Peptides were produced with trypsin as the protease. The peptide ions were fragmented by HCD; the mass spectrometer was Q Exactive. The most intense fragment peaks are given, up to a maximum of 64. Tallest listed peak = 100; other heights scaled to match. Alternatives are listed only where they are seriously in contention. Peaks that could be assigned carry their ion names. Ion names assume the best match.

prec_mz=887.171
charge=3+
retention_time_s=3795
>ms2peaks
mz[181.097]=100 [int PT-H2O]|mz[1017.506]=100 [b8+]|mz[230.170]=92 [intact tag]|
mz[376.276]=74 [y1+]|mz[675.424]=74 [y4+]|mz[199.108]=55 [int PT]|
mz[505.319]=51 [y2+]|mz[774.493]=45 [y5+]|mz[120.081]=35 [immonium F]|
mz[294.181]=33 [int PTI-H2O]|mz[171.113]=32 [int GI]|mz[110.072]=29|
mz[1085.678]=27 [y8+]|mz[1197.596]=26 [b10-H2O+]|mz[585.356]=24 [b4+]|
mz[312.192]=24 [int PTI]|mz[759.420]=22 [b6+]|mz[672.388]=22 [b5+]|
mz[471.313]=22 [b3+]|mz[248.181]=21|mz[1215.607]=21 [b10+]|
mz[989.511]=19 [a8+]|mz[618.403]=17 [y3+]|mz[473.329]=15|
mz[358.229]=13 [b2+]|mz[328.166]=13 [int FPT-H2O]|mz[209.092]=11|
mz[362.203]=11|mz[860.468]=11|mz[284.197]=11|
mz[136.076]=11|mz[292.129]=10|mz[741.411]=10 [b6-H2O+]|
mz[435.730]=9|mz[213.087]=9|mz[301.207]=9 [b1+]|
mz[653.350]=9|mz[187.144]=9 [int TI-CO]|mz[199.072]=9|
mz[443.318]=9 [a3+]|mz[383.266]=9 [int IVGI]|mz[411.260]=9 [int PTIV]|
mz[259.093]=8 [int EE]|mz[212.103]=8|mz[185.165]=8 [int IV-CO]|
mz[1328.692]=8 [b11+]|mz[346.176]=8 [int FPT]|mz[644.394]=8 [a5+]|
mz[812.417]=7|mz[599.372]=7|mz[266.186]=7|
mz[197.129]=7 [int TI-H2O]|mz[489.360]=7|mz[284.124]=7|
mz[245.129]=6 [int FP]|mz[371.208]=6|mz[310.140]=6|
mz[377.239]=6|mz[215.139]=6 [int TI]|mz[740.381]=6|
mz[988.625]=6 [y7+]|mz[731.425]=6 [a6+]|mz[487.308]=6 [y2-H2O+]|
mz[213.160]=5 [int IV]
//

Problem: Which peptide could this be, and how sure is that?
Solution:
#1 [TMT6plex]-AGINSSEEPTIVFPTIVGIEK[TMT6plex] (99%)

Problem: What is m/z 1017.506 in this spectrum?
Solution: m/z 1017.506 = b8+; the first 8 residues (AGINSSEE), charge 1+.

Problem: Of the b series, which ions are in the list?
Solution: b1, b2, b3, b4, b5, b6, b8, b10 and b11.

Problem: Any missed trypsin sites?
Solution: Count: 0.

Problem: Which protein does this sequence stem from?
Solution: Actin-like protein, putative (PF3D7_1110700, A0A143ZXR3), residues 17 to 37.